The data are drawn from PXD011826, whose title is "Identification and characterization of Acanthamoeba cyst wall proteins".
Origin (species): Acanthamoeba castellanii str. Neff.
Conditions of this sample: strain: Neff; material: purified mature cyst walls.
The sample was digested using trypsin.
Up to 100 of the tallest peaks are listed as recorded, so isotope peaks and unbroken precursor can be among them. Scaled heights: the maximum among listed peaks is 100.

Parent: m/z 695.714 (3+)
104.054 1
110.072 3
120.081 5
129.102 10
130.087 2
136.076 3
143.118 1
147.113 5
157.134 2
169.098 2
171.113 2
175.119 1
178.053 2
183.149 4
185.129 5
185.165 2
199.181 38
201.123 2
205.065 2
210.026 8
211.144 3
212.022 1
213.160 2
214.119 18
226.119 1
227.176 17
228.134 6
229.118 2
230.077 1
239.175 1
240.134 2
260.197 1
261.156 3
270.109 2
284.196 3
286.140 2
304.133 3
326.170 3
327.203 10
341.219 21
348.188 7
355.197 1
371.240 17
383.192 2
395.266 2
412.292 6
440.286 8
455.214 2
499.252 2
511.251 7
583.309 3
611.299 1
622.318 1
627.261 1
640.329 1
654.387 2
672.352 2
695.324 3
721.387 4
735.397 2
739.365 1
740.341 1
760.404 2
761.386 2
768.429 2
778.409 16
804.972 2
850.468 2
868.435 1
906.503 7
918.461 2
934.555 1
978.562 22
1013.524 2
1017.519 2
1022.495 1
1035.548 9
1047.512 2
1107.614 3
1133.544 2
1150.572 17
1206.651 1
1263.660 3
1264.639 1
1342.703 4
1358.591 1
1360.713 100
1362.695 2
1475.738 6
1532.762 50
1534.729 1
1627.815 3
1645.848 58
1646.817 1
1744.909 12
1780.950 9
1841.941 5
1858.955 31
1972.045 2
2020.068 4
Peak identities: 147.113: y1, 261.156: y2, 348.188: y3, 511.251: y4, 721.387: y6, 778.409: y7, 906.503: y8, 1035.548: y9, 1150.572: y10, 1263.660: y11, 1360.713: y12, 1475.738: y13, 1532.762: y14, 1645.848: y15, 1744.909: y16, 1858.955: y17, 1972.045: y18, 227.176: b2, 341.219: b3, 440.286: b4, 129.102: y1-H2O, 130.087: y1-NH3, 760.404: y7-H2O, 761.386: y7-NH3, 1133.544: y10-NH3, 1342.703: y12-H2O, 672.352: y12-NH3++, 1841.941: y17-NH3, 199.181: a2, 412.292: a4, 143.118: int(IG-CO), 171.113: int(IG), 183.149: int(PI-CO), 185.165: int(VI-CO), 201.123: int(ID-CO), 211.144: int(PI), 213.160: int(VI), 214.119: int(NV), 228.134: int(IN), 229.118: int(ID), 270.109: int(GDP), 286.140: int(IGD), 326.170: int(DPI), 327.203: int(INV), 383.192: int(IGDP), 455.214: int(PIDE), 583.309: int(PIDEK), 640.329: int(PIDEKG), 136.076: immonium Y
Proposed sequence: IINVIGDPIDEKGPIYSNK (0.99)
PTMs: none | Elemental formula: C94H153N23O30 | Monoisotopic mass: 2084.1154 Da | Explained intensity: 78% | Cleavages seen: 17 of 18 | Protein match: ATP synthase subunit beta (ACA1_367940, L8GXZ0) | Location: 159-177 | Protein's organism: Acanthamoeba castellanii | Stretches of unproven order: P14-I15